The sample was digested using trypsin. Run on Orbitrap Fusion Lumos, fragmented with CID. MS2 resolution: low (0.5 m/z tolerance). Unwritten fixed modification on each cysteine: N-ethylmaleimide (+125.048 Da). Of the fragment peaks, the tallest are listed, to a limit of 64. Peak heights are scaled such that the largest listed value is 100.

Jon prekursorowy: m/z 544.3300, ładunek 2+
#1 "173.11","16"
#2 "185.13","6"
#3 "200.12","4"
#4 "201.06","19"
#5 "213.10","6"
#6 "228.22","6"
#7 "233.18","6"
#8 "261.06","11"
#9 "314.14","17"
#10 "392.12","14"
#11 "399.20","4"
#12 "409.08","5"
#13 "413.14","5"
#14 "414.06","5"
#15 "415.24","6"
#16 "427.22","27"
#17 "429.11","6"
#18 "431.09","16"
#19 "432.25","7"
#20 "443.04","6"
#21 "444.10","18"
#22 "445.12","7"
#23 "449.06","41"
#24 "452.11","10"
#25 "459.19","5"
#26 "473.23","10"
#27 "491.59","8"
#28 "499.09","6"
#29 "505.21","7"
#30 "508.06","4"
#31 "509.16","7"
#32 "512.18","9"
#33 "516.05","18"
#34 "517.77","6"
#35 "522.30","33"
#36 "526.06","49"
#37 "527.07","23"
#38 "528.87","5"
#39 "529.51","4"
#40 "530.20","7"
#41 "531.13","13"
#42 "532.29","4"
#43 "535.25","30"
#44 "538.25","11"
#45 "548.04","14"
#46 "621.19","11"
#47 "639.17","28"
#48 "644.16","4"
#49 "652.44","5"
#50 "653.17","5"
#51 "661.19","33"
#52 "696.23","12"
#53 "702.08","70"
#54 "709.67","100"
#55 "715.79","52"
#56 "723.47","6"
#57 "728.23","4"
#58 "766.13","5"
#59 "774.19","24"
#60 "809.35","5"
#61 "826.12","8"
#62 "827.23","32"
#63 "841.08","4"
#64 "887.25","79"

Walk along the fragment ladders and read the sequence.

In neutral form, the 2+ precursor at m/z 544.3300 has a mass of 1086.645 Da.

Here is the y series, read from the C-terminus and starting from water plus a proton (19.018):
y2 261.06: +242.04 = possibly E + L/I, or K/Q + N
y3 392.12: +131.06 = M
y4 449.06: +56.94 = G
y5 548.04: +98.98 = V
y6 661.19: +113.15 = L/I
y7 774.19: +113.00 = L/I
y8 887.25: +113.06 = L/I
Difference between MH+ and the last y ion: 200.40 = possibly A + E, or L/I + S, or T + V

Here is the b series, read from the N-terminus and starting from a proton (1.007):
b2 201.06: +200.05 = possibly A + E, or L/I + S, or T + V
b3 314.14: +113.08 = L/I
b4 427.22: +113.08 = L/I
b6 639.17: +211.95 = possibly D + P, or L/I + V
b7 696.23: +57.06 = G
b8 827.23: +131.00 = M
Gap between the last b ion and the whole peptide (MH+, less water): 242.41 = possibly E + L/I, or K/Q + N

What the steps support is {200.05}LLLVGM{242.04}; they leave the rest open. L stands for leucine or isoleucine, which have the same mass.

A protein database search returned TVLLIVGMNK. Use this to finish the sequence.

TV weighs 200.116, for the gap of 200.05.
NK weighs 242.138, for the gap of 242.04.
Whole peptide: calculated 1086.647 Da, measured 1086.645.

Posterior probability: 0.99
Identified fragments:
887.25  y8+
449.06  y4+
661.19  y6+
827.23  b8+
535.25  parent-H2O++
639.17  b6+
427.22  b4+
774.19  y7+
201.06  b2+
444.10  y8++
314.14  b3+
431.09  y4-H2O+
173.11  a2+
392.12  y3+
548.04  y5+
531.13  y5-NH3+
696.23  b7+
621.19  b6-H2O+
261.06  y2+
512.18  a5+
409.08  b4-H2O+
809.35  b8-H2O+
399.20  a4+
644.16  y6-NH3+
532.29  y5-NH3+ isotope